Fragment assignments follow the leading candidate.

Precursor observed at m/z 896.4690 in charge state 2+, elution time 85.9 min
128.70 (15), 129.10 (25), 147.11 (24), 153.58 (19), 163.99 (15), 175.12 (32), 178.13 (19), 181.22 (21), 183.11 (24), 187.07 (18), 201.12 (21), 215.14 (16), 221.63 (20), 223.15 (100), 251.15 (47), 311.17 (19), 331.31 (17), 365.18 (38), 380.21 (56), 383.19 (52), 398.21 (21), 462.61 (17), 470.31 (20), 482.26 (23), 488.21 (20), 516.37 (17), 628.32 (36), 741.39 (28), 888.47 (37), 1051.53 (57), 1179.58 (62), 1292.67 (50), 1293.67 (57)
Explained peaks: 175.12: y1 +R, 628.32: y6, 741.39: y7 +I, 888.47: y8 +F, 1179.58: y10 +QY, 1292.67: y11 +L, 187.07: b2 +EG, 1051.53: b9, 383.19: b4-H2O, 482.26: b5-H2O, 1293.67: y11 M+1
Peptide call: EGLTVLQYFISTHGAR
Est. probability: 0.90
Alternative assignments: -
Chemical formula: C81H126N22O24; Error: -4.5 ppm; Cleavages seen: 7 of 15; Source protein: DNA-directed RNA polymerase subunit beta' (rpoC, A0A0K2G9J9); Observed mass: 1790.923 Da

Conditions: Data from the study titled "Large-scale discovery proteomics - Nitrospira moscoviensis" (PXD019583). Material from Nitrospira moscoviensis was analysed. Sample conditions: run type: fraction series; strain: M-1; genome: NZ_CP011801.1; material: cells; medium: NOB mineral salts medium with nitrite; setting: membrane bioreactor, steady state; extract: soluble protein fraction, high pH reversed-phase fractionated; fraction: high pH fraction 8. The protease here was trypsin. For these measurements the instrument was Q Exactive.